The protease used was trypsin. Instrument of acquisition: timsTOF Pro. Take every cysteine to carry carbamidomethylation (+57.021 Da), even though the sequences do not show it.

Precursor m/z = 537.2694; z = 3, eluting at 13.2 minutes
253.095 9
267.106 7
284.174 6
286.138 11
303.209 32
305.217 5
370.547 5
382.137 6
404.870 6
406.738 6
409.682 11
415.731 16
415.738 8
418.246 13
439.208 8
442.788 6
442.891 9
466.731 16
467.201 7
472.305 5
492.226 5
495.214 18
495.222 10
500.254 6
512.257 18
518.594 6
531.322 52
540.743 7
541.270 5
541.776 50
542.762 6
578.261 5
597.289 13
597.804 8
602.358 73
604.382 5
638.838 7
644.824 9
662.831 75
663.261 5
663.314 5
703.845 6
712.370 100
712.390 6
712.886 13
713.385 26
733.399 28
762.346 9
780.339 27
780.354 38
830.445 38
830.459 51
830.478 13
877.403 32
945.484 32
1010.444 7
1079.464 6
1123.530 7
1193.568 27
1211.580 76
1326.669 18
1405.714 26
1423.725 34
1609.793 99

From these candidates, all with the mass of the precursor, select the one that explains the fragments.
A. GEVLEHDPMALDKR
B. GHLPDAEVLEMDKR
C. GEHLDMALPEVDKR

A (GEVLEHDPMALDKR). Series b and y, matched ions: 18 for A, 2 for B and 4 for C.

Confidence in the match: near certain
Interpreted peaks: internal HD at 253.095, internal EH at 267.106, b3 at 286.138, y2 at 303.209, internal EHD at 382.137, y7²⁺ at 415.731, y3 at 418.246, b8²⁺ at 439.208, internal LEHD at 495.222, y4 at 531.322, y9²⁺ at 541.776, y10-H2O²⁺ at 597.289, y5 at 602.358, y11²⁺ at 662.831, y12-NH3²⁺ at 703.845, y12²⁺ at 712.370, y6 at 733.399, b7-H2O at 762.346, b7 at 780.354, y7 at 830.459, b8 at 877.403, y8 at 945.484, b10 at 1079.464, y10-H2O at 1193.568, y10 at 1211.580, y12-H2O at 1405.714, y12 at 1423.725, precursor at 1609.793